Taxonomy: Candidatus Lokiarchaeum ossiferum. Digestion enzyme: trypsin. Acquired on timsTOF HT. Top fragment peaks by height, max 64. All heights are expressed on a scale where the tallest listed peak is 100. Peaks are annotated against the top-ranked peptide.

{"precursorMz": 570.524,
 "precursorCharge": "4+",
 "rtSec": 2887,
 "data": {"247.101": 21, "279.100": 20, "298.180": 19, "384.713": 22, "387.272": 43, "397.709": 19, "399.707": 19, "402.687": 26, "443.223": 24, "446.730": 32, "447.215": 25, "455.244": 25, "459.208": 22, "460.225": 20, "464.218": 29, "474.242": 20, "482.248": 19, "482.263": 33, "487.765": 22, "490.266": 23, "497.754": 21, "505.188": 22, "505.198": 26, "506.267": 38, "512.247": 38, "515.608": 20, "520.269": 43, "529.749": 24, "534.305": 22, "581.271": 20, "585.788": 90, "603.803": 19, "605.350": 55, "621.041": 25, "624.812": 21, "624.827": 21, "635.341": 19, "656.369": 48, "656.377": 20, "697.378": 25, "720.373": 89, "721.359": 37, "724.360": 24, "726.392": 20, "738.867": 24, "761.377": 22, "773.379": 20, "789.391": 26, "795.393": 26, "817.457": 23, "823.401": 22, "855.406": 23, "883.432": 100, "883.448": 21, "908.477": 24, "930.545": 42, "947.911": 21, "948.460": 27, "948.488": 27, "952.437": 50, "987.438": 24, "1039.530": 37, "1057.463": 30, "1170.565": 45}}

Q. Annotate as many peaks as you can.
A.
387.272: y3
464.218: b4-18
520.269: b9^2+
534.305: y4
585.788: b10^2+
605.350: y5
656.377: y6-64
720.373: y6
724.360: b6
883.432: y7
908.477: b8
1039.530: b9
1170.565: b10

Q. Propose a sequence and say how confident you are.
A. HTKDELIAMMPEYDAM(ox)IVR
Conf.: 99%

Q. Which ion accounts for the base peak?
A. The signal at m/z 883.432 is annotated y7: the last 7 residues (YDAMIVR), charge 1+.

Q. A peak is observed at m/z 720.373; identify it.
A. The m/z 720.373 peak is y6, meaning the last 6 residues (DAMIVR), charge 1+.